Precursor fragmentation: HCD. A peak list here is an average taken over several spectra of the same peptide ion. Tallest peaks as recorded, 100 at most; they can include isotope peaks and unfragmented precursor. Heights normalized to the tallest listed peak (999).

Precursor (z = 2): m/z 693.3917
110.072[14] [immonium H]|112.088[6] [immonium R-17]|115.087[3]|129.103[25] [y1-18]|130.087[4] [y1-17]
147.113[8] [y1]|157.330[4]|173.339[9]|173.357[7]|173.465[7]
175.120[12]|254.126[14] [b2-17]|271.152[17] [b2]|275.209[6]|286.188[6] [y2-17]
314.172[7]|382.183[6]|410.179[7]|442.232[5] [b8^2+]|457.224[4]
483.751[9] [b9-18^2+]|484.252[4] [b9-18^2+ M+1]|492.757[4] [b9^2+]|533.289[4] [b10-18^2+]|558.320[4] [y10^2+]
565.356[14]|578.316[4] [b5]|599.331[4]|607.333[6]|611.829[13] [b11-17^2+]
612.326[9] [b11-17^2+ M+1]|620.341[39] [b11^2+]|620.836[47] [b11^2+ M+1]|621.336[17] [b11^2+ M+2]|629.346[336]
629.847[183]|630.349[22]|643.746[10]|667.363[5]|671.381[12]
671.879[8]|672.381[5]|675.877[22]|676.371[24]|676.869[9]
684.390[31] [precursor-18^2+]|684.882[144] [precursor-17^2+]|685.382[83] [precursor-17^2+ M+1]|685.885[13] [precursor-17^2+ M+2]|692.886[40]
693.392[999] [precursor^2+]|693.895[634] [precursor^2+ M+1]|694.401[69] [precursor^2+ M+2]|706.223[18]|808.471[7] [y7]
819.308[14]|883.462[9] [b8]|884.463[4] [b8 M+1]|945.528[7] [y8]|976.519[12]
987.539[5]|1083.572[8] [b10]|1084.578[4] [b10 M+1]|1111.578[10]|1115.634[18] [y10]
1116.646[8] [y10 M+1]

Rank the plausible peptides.
#1 NRGLHSAFTVRK, probability 0.99

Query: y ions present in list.
y1, y7, y8 and y10.

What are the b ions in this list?
b2, b5, b8, b9, b10 and b11.

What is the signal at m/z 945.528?
The peak at m/z 945.528 is the ion y8, which here means the last 8 residues (HSAFTVRK), charge 1+.